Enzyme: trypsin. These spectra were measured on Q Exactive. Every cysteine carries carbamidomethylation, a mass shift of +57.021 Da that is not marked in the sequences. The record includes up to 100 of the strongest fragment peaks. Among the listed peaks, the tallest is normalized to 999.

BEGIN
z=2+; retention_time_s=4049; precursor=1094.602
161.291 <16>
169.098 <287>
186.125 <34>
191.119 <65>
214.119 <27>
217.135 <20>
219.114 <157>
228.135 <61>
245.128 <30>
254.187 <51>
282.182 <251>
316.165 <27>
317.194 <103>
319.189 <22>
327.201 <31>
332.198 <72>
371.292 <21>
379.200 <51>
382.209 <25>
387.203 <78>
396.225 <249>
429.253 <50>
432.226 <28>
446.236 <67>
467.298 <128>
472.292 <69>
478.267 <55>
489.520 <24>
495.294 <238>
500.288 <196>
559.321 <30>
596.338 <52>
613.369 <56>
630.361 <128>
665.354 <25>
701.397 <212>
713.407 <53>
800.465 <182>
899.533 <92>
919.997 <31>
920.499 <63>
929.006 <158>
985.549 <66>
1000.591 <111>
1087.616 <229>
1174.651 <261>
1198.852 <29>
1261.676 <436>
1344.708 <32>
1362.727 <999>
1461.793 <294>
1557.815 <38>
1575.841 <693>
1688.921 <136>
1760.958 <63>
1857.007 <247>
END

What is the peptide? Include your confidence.
FAIPAINVTSSSTVVAALEAAR (99%)

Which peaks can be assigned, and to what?
1362.727 [y14] | 1575.841 [y16] | 1261.676 [y13] | 1461.793 [y15] | 169.098 [PA internal] | 1174.651 [y12] | 282.182 [AIP internal] | 396.225 [PAIN internal] | 1857.007 [y19] | 495.294 [PAINV internal] | 1087.616 [y11] | 701.397 [y7] | 500.288 [b5] | 800.465 [y8] | 929.006 [y19(2+)] | 219.114 [b2] | 1688.921 [y17] | 630.361 [y6] | 1000.591 [y10] | 317.194 [y3] | 899.533 [y9] | 332.198 [b3] | 472.292 [a5] | 446.236 [y4] | 985.549 [y20(2+)] | 191.119 [a2] | 920.499 [y19-17(2+)] | 228.135 [IN internal] | 613.369 [b6] | 596.338 [PAINVT internal] | 429.253 [b4] | 1557.815 [y16-18] | 186.125 [NV-28 internal] | 1344.708 [y14-18] | 327.201 [INV internal] | 919.997 [y19-18(2+)] | 559.321 [y5] | 214.119 [NV internal]

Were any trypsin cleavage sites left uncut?
Missed sites: 0.

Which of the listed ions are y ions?
y3, y4, y5, y6, y7, y8, y9, y10, y11, y12, y13, y14, y15, y16, y17, y19 and y20.

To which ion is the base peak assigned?
m/z 1362.727: y14, the last 14 residues (TSSSTVVAALEAAR), charge 1+.